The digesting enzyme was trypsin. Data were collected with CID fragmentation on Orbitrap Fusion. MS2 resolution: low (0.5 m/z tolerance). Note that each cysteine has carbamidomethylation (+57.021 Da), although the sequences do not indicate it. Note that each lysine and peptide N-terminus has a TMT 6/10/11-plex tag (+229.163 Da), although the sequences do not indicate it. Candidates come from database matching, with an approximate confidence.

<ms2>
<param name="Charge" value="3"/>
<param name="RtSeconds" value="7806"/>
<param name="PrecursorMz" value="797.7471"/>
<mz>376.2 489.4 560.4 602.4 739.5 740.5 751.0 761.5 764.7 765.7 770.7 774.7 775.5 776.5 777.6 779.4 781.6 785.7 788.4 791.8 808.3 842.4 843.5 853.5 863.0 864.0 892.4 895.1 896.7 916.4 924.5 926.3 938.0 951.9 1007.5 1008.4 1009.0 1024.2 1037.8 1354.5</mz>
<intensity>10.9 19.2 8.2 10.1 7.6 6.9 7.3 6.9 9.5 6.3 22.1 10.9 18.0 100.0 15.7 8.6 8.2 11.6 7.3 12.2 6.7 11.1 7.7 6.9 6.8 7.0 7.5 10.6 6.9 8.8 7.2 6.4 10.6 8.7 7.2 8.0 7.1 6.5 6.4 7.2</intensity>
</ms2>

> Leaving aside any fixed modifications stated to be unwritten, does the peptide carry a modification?
Yes, the following: oxidation on M3.

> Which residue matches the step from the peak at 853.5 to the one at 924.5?
A gap of 71.0 fits alanine (A), residue mass 71.0.

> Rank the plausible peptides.
DGM[Oxidation]LDDDEFALANHLIK (99%)

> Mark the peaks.
489.4 -> y2 | 791.8 -> precursor-H2O+++ | 376.2 -> y1 | 895.1 -> b14++ | 602.4 -> y3 | 951.9 -> b15++ | 1008.4 -> b16++ | 739.5 -> y4 | 892.4 -> b6 | 1007.5 -> b7 | 1354.5 -> b10 | 924.5 -> y6 | 853.5 -> y5 | 1024.2 -> y16++ | 1037.8 -> y7

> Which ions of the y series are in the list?
y1, y2, y3, y4, y5, y6, y7 and y16.

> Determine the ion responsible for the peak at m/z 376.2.
m/z 376.2 is labelled y1, which refers to the last residue (K), charge 1+.

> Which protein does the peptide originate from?
EH domain-containing protein 3 (EHD3, Q9NZN3), residues 493 to 509.

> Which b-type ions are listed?
b6, b7, b10, b14, b15 and b16.